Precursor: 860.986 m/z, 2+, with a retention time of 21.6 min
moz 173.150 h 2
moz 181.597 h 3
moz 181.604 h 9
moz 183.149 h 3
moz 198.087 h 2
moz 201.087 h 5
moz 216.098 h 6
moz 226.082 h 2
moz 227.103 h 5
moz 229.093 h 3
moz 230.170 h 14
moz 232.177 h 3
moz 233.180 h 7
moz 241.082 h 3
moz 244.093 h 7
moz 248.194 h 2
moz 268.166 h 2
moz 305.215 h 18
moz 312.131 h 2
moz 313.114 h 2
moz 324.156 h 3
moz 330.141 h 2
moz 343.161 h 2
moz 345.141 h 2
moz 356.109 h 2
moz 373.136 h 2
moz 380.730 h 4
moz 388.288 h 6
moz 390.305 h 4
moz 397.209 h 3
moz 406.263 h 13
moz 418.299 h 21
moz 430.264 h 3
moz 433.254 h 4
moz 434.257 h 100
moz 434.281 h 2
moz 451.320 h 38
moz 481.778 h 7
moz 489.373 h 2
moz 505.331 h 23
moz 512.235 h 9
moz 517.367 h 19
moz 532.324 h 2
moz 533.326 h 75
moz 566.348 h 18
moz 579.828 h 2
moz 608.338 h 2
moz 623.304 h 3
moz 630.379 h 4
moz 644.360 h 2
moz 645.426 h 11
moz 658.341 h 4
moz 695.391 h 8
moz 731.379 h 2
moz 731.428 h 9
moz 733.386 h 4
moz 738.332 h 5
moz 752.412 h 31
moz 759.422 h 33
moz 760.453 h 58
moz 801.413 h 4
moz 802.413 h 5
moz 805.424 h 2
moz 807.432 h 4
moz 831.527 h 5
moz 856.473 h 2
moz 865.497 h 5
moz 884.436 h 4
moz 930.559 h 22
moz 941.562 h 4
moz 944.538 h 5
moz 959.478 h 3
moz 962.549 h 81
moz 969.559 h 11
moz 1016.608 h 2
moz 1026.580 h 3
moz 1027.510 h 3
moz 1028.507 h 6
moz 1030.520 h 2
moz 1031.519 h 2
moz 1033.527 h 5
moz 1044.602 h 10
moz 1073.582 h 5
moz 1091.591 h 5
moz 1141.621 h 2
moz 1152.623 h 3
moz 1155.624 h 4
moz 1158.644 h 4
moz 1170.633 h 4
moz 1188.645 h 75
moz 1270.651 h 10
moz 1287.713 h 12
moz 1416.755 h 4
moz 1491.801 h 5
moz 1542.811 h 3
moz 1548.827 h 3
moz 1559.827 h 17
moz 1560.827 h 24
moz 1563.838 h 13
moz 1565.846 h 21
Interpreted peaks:
451.320  y1
566.348  y2
695.391  y3
752.412  y4
865.497  y5
433.254  y5²⁺
962.549  y6
481.778  y6²⁺
1091.591  y7
1188.645  y8
1287.713  y9
644.360  y9²⁺
434.257  b1
533.326  b2
630.379  b3
759.422  b4
856.473  b5
969.559  b6
1026.580  b7
1155.624  b8
1270.651  b9
944.538  y6-H2O
1073.582  y7-H2O
1170.633  y8-H2O
406.263  a1
505.331  a2
731.428  a4
941.562  a6
227.103  internal PE
268.166  internal PLG
324.156  internal PEP
397.209  internal EPLG
512.235  internal PLGED
623.304  internal PEPLGE
305.215  cleaved tag
Ranked matches:
- (tmtpro)-EVPEPLGEDK(tmtpro), near certain, 99%
Mods: a TMTpro tag on the N-terminus and a TMTpro tag on K10; Chemical formula: C64[13C]14H127N13[15N]4O25; Intensity explained: 61%; Bond coverage: 9 of 9; Protein's organism: Mus musculus; Specificity: one end was not made by the enzyme; Order not fixed by the main ion series: none

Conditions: This sample is of Mus musculus origin. Sample details: multiplex: pooled TMTpro-16plex channels of mixed experimental conditions. enzyme=trypsin. Mass spectrometer Orbitrap Eclipse, fragmentation HCD.